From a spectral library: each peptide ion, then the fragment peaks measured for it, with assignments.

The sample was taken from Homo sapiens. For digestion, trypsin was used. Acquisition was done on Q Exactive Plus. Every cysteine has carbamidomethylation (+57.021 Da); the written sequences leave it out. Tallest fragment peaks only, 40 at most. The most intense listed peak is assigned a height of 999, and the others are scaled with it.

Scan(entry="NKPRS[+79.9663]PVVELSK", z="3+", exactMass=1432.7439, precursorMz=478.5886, peaks=[(129.102, 999, "y1-H2O"), (130.087, 182, "y1-NH3"), (136.063, 353), (145.097, 526), (147.112, 233, "y1"), (152.057, 284), (173.092, 170), (175.119, 453), (184.108, 195), (199.106, 122), (209.092, 492), (226.118, 360, "b2-NH3"), (234.145, 274, "y2"), (255.144, 159), (272.171, 533), (283.163, 284, "b5-H3PO4++"), (323.181, 138), (347.229, 147, "y3"), (371.239, 193), (385.697, 144), (403.211, 280), (420.210, 238), (429.214, 675), (442.277, 575), (451.620, 122), (472.230, 182), (524.754, 247), (533.753, 127), (547.321, 529, "y10-H3PO4++"), (556.324, 246), (571.310, 377), (575.339, 229, "y5"), (581.791, 147), (582.282, 218), (596.308, 648, "y10++"), (605.268, 130), (708.357, 162), (728.340, 226), (747.411, 163), (771.459, 279, "y7")])
Estimated probability: 0.99

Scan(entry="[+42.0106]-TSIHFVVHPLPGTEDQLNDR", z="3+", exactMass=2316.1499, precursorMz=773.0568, peaks=[(120.081, 111, "imm. F"), (129.102, 57), (136.064, 189), (147.112, 20), (152.056, 191), (171.149, 25), (173.128, 20, "internal SI-CO"), (175.119, 165, "y1"), (183.149, 145, "internal PL-CO"), (201.122, 25, "internal SI"), (211.143, 22, "internal PL"), (213.086, 42, "b2-H2O"), (226.117, 24), (235.117, 53, "internal HP"), (254.148, 59), (279.133, 98), (312.048, 21), (322.174, 19), (326.173, 19, "b3-H2O"), (330.058, 25), (339.237, 50), (364.078, 31), (367.233, 24), (395.202, 25), (401.739, 53), (482.254, 413, "b8++"), (530.781, 83, "b9++"), (563.759, 53, "y10-H2O++"), (572.763, 282, "y10++"), (573.327, 130), (628.303, 186, "b5"), (645.331, 178, "y5"), (708.367, 43), (727.374, 264, "b6"), (760.353, 83, "y6"), (826.445, 449, "b7"), (963.499, 186, "b8"), (1047.475, 127, "y9"), (1144.518, 999, "y10"), (1354.655, 152, "y12")])
Estimated probability: 0.99

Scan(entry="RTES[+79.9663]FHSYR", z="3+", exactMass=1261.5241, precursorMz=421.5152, peaks=[(120.081, 90, "imm. F"), (129.102, 158), (136.062, 53), (152.057, 100), (158.092, 108, "y1-NH3"), (172.076, 165), (175.119, 457, "y1"), (214.082, 159), (221.641, 77), (255.109, 96), (272.632, 135, "y4-H2O++"), (281.639, 335, "y4++"), (283.104, 144), (288.150, 108), (290.663, 55), (301.113, 115), (328.682, 179), (332.197, 58), (338.182, 108, "y2"), (345.224, 94), (356.678, 140), (371.695, 197), (373.451, 56), (376.193, 247), (377.953, 56), (382.852, 516), (387.197, 111, "b3"), (388.855, 999, "parent-H3PO4+++"), (425.212, 898, "y3"), (442.276, 619), (456.220, 169, "b4-H3PO4"), (463.281, 116), (489.279, 68), (492.258, 123), (511.790, 315), (529.306, 166), (562.273, 193, "y4"), (575.294, 458), (587.332, 61), (603.287, 700, "b5-H3PO4")])
Estimated probability: 0.95